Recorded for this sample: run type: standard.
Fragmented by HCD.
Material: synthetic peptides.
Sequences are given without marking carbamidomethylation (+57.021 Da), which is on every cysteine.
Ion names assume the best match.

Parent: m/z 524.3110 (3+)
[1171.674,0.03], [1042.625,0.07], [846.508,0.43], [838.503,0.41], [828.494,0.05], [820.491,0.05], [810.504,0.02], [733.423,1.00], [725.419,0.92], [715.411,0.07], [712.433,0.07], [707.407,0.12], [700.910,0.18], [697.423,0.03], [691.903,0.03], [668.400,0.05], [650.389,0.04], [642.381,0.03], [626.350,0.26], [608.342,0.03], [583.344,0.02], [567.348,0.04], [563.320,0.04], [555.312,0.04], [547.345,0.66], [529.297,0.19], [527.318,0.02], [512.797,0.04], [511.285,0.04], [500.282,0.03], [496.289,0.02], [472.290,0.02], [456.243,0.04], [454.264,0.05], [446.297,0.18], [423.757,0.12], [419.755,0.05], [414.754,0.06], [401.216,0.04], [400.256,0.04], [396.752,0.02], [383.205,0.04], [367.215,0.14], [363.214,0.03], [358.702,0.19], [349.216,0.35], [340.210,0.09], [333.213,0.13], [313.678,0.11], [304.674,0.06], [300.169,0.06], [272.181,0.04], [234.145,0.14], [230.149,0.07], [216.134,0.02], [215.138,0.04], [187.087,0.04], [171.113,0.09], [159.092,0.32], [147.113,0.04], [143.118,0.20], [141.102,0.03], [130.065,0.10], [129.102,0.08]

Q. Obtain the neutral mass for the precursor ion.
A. Computed: 1569.911 Da. Method: (m/z − 1.00728) × 3.

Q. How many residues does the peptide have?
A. Its length is 14 residues.

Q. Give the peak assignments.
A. 129.102 -> y1-18; 143.118 -> a2; 147.113 -> y1; 159.092 -> imm W; 171.113 -> b2; 215.138 -> y4-17^2; 216.134 -> y2-18; 230.149 -> int(TK); 234.145 -> y2; 300.169 -> int(LW); 304.674 -> b6-18^2; 313.678 -> b6^2; 333.213 -> y3; 358.702 -> y6-17^2; 363.214 -> b7^2; 367.215 -> y6^2; 383.205 -> int(LWT-18); 400.256 -> b4; 401.216 -> int(LWT); 414.754 -> y7-18^2; 419.755 -> b8^2; 423.757 -> y7^2; 446.297 -> y4; 454.264 -> int(KEPV); 456.243 -> int(TKEP); 496.289 -> int(PVLW); 511.285 -> b5-18; 512.797 -> b9^2; 529.297 -> b5; 547.345 -> y5; 563.320 -> b10^2; 608.342 -> b6-18; 626.350 -> b6; 650.389 -> y11^2; 691.903 -> y12-18^2; 697.423 -> a7; 700.910 -> y12^2; 707.407 -> b7-18; 715.411 -> y6-18; 725.419 -> b7; 733.423 -> y6; 810.504 -> a8; 820.491 -> b8-18; 828.494 -> y7-18; 838.503 -> b8; 846.508 -> y7; 1042.625 -> y9; 1171.674 -> y10

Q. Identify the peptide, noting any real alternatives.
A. GLTKEPVLWTLVSK (confidence 99%)